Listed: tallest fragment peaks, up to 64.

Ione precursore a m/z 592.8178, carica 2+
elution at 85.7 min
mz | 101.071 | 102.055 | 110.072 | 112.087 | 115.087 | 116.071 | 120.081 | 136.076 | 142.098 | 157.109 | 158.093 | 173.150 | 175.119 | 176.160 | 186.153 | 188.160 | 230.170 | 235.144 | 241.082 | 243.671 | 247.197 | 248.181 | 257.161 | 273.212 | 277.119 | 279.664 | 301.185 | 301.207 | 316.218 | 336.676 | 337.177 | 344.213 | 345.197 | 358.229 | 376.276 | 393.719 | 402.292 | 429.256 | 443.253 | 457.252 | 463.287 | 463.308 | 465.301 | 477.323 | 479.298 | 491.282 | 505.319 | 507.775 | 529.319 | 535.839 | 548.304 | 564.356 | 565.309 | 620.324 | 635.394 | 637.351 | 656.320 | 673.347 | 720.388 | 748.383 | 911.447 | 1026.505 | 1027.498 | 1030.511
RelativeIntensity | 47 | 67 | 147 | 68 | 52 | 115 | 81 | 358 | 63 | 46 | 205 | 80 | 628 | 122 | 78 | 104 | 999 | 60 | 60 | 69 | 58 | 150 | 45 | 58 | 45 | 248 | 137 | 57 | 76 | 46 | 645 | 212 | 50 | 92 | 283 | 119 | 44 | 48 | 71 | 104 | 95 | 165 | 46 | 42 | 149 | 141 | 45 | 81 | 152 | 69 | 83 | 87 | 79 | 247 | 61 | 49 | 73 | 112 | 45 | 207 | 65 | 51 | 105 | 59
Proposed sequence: [TMT6plex]-NFEQYVR, probability 0.99
Molecular formula: C51[13C]4H82N13[15N]O15; Error: +1.8 ppm; Share of listed intensity explained: 44%; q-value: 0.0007; Observed mass: 1183.621 Da; Residues the ladder does not order: none
Annotation:
- 101.071: immonium Q
- 102.055: immonium E
- 112.087: immonium R-NH3
- 120.081: immonium F
- 136.076: immonium Y
- 157.109: y1-H2O
- 158.093: y1-NH3
- 175.119: y1
- 230.170: whole tag
- 257.161: y2-NH3
- 316.218: a1
- 344.213: b1
- 463.287: a2
- 491.282: b2
- 565.309: y4
- 620.324: b3
- 720.388: a4
- 748.383: b4
- 911.447: b5

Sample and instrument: Proteins were cut into peptides with trypsin. Instrument: Q Exactive HF, HCD.